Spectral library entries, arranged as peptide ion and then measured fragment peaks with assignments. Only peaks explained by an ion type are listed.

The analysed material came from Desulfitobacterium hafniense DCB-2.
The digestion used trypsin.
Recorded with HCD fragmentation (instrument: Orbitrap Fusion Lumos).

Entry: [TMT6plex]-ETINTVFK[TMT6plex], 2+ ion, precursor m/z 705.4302
120.082|45 Imm-F,
198.089|35 internal NT-H2O,
216.100|45 internal NT,
230.172|1000 whole tag,
329.184|39 internal TIN,
331.221|267 a1,
359.216|528 b1,
376.279|439 y1,
430.233|34 internal TINT,
432.269|190 a2,
442.253|65 b2-H2O,
460.264|552 b2,
523.349|583 y2,
545.354|176 a3,
555.338|42 b3-H2O,
573.349|284 b3,
622.417|240 y3,
659.398|67 a4,
687.393|473 b4,
696.424|82 p-H2O 2+,
696.918|116 p-NH3 2+,
723.466|216 y4,
760.446|154 a5,
770.431|139 b5-H2O,
788.441|501 b5,
820.481|49 y5-NH3,
837.509|313 y5,
859.515|115 a6,
869.498|123 b6-H2O,
887.510|335 b6,
950.594|148 y6,
1006.582|55 a7,
1034.580|159 b7,
1051.642|215 y7
Chance of being right: 99%